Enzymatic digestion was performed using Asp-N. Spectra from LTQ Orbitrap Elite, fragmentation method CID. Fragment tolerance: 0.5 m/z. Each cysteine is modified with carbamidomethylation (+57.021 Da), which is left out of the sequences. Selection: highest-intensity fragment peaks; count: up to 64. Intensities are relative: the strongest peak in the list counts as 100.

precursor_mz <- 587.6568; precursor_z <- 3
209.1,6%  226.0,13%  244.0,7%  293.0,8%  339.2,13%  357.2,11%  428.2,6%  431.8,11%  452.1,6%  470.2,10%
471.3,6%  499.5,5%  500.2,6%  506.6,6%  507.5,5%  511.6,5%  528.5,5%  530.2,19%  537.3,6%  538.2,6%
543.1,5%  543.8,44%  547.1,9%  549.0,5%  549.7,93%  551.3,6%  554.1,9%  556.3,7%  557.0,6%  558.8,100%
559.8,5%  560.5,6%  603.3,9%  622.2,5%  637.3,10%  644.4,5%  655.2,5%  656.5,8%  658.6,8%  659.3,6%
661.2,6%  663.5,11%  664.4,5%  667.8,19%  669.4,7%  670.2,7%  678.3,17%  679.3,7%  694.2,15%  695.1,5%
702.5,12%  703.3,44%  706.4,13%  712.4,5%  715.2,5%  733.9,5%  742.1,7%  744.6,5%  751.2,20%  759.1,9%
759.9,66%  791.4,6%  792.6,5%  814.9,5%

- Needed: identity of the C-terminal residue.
  Asparagine, symbol N.

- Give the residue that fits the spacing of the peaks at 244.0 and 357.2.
  The match is leucine or isoleucine (L/I): gap 113.2, residue mass 113.1.

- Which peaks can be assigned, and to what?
  - y2, 293.0
- y5, 678.3
- y6, 791.4
- y7++, 431.8
- y9++, 547.1
- y10++, 603.3
- y11++, 667.8
- y12++, 703.3
- y13++, 759.9
- y14+++, 549.7
- b2, 244.0
- b3, 357.2
- b4, 428.2
- b5, 556.3
- b6, 669.4
- b14+++, 543.8
- y11-H2O++, 658.6
- b2-H2O, 226.0
- b3-H2O, 339.2
- y5 iso1, 679.3

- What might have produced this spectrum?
  DKLAKLTEAIKEKCN, 99%

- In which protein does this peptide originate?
  Coronin-like protein crn1 (crn1, O13923), residues 587 to 601.